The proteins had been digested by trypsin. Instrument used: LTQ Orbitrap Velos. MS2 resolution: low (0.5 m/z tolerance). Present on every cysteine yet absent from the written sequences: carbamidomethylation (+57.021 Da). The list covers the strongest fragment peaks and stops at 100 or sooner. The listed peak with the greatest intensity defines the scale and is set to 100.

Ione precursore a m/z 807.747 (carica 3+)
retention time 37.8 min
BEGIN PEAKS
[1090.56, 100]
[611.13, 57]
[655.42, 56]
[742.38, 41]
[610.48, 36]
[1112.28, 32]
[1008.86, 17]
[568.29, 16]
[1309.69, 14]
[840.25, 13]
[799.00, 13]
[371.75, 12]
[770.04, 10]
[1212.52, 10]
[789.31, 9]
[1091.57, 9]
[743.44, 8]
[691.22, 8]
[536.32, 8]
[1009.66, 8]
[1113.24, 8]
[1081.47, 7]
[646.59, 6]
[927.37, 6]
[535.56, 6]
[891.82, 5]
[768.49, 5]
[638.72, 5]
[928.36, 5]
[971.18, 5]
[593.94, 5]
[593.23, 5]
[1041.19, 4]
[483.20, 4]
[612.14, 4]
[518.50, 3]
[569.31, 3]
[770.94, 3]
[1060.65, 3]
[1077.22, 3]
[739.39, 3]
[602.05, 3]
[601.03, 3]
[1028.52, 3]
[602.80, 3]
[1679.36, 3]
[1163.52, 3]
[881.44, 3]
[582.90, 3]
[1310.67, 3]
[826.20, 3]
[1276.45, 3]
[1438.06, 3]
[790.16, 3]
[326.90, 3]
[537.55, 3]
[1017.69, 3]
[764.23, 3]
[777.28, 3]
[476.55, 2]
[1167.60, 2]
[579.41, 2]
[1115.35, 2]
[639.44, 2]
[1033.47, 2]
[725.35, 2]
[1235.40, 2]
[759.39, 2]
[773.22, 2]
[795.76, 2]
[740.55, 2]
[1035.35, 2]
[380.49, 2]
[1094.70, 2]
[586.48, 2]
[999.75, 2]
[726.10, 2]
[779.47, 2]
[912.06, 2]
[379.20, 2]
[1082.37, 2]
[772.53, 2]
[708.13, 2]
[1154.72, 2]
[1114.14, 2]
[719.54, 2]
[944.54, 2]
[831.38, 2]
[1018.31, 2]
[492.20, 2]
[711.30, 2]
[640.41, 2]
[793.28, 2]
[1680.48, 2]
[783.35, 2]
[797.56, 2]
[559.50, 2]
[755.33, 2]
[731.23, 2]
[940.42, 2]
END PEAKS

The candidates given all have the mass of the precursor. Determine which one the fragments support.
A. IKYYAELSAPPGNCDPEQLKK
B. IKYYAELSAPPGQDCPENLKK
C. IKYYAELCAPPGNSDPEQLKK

Candidate C, IKYYAELCAPPGNSDPEQLKK. The b and y ions that match come to 16 for A, 11 for B and 25 for C.

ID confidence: 0.99
Peak labels:
| m/z | ion |
|---|---|
| 371.75 | y6++ |
| 568.29 | b4+ |
| 569.31 | b4+ 13C |
| 639.44 | b5+ |
| 655.42 | y12++ |
| 691.22 | y13++ |
| 725.35 | y6-NH3+ |
| 739.39 | b13++ |
| 742.38 | y6+ |
| 743.44 | y6+ 13C |
| 770.04 | y20+++ |
| 840.25 | b15++ |
| 881.44 | b7+ |
| 891.82 | y16++ |
| 1090.56 | y19++ |
| 1212.52 | y11+ |
| 1309.69 | y12+ |
| 1310.67 | y12+ 13C |